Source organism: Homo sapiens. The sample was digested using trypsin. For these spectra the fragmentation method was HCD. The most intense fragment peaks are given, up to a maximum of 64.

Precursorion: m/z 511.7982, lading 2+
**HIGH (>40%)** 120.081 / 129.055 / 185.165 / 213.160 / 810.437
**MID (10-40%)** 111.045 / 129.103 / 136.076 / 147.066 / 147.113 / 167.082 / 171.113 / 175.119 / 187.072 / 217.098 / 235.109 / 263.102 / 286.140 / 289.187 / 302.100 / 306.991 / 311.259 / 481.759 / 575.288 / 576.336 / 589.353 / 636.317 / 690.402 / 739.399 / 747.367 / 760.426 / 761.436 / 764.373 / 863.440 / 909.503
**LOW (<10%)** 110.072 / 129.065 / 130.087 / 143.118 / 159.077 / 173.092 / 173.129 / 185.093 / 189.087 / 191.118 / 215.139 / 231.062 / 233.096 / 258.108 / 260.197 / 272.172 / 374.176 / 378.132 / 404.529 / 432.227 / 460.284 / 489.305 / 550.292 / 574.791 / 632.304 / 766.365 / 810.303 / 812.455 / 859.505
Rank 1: IVAYSSIAAK (prob. 99%)
PTMs: none
Elemental formula: C47H79N11O14
Theoretical neutral mass: 1021.5808 Da
Precursor error: +1.0 ppm
Share of listed intensity explained: 36%
Organism: Homo sapiens
Order not shown by the fragments: S6-I7
Fragment ions: 129.103 is y1-H2O, 130.087 is y1-NH3, 136.076 is imm Y, 147.113 is y1, 185.165 is a2, 213.160 is b2, 289.187 is y3, 489.305 is y5, 576.336 is y6, 739.399 is y7, 810.437 is y8, 909.503 is y9